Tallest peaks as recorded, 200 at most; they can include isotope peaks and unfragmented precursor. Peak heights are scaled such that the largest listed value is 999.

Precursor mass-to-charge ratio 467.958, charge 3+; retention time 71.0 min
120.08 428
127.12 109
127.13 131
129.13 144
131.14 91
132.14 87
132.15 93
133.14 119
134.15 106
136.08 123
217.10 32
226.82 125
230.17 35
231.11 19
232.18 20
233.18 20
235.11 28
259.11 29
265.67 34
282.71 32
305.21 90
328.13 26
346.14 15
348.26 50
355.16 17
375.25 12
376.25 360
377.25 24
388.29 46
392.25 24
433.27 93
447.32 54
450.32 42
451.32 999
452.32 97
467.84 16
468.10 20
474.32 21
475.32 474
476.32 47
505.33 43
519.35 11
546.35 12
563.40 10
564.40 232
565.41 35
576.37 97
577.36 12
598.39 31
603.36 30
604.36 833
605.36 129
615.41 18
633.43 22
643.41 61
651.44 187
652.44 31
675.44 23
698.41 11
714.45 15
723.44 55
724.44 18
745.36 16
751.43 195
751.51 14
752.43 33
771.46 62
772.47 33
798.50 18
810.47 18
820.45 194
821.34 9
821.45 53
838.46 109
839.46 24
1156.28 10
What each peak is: 451.32 -> y1+ +K(+304.21), 564.40 -> y2+ +L, 282.71 -> y2++, 651.44 -> y3+ +S, 798.50 -> y4+ +F, 376.25 -> b1+ +(+304.21)-A, 475.32 -> b2+ +V, 604.36 -> b3+ +E, 751.43 -> b4+ +F, 838.46 -> b5+ +S, 633.43 -> y3-H2O+, 820.45 -> b5-H2O+, 348.26 -> a1+, 447.32 -> a2+, 576.37 -> a3+, 723.44 -> a4+, 810.47 -> a5+, 217.10 -> int FS-H2O, 235.11 -> int FS, 120.08 -> Imm-F, 305.21 -> whole tag, 127.12 -> reporter ion, 127.13 -> reporter ion, 129.13 -> reporter ion, 131.14 -> reporter ion, 132.14 -> reporter ion, 132.15 -> reporter ion, 133.14 -> reporter ion, 134.15 -> reporter ion, 377.25 -> b1+ isotope, 452.32 -> y1+ isotope, 476.32 -> b2+ isotope, 565.41 -> y2+ isotope, 605.36 -> b3+ isotope, 652.44 -> y3+ isotope, 724.44 -> a4+ isotope, 752.43 -> b4+ isotope, 821.45 -> b5-H2O+ isotope, 839.46 -> b5+ isotope
Proposed peptide: (+304.21)-AVEFSLK(+304.21)
Match confidence: secure, 99%
Lower-ranked matches: n/a
Mods: a TMTpro tag on the N-terminus and a TMTpro tag on K7; Molecular formula: C53[13C]14H110N10[15N]4O17; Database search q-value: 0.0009; Neutral mass: 1400.852 Da

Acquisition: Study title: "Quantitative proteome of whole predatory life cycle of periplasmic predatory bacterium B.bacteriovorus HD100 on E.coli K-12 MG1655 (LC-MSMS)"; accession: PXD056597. Species sampled: Bdellovibrio bacteriovorus HD100. Conditions of this sample: strain: HD100 and K-12 MG1655; material: cell pellet; genotype: wild type; medium: Ca/HEPES buffer. The digestion used trypsin. The instrument in this experiment was Orbitrap Fusion Lumos.